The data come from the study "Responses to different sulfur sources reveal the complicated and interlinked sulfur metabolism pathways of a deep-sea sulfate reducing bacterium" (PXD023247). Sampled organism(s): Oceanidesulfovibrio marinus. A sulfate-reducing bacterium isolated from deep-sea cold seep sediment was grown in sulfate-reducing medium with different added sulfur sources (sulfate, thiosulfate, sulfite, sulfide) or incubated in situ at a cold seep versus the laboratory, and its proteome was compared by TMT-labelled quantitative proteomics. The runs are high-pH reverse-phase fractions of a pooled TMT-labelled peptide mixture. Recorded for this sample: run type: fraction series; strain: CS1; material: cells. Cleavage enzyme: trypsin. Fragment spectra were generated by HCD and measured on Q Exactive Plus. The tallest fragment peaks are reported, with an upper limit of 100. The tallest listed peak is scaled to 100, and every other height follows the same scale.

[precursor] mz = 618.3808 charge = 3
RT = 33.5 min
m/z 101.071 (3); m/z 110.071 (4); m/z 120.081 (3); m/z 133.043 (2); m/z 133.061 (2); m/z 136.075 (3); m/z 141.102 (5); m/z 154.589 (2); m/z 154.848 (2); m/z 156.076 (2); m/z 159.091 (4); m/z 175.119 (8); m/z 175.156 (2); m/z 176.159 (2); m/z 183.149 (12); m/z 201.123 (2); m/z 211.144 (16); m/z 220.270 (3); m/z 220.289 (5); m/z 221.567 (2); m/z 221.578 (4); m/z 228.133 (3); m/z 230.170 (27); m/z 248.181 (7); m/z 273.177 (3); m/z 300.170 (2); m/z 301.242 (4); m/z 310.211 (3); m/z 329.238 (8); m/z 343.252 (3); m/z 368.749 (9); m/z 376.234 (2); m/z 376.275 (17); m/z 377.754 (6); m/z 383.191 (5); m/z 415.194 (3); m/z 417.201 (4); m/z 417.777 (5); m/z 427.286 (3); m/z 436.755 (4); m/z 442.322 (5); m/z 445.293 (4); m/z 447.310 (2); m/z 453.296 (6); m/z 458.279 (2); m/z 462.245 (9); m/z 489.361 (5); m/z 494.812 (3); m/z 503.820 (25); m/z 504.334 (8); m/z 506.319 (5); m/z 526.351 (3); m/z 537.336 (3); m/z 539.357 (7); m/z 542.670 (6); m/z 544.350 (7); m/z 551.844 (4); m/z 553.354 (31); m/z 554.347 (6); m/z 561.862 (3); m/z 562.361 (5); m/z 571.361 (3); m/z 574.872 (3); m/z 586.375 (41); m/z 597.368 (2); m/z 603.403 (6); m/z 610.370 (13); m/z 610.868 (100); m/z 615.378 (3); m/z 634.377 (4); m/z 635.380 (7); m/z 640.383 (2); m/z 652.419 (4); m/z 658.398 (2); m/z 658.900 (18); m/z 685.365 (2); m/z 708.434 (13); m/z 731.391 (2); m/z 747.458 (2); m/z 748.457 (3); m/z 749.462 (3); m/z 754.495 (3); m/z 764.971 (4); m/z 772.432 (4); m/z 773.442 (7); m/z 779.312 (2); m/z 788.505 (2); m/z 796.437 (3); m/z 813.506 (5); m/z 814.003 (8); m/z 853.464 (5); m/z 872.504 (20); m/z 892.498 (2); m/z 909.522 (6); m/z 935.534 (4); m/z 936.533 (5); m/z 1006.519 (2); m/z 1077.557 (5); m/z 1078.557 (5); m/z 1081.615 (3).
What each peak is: 376.28 is y1, 447.31 is y2, 504.33 is y3, 603.40 is y4, 872.50 is y7, 436.76 is y7^2, 615.38 is y8^2, 658.90 is y9^2, 708.43 is y10^2, 764.97 is y11^2, 813.51 is y12^2, 542.67 is y12^3, 228.13 is b3, 537.34 is b6, 586.38 is y4-17, 310.21 is int. PLV, 230.17 is intact tag, 814.00 is y12^2 iso1
Likeliest peptide: GGLPLVSK(tmt)PGDVGAK(tmt) - secure
Calculated mass: 1852.1188 Da | Share of listed intensity explained: 28% | Order taken from the database: G1-L3, P9-D11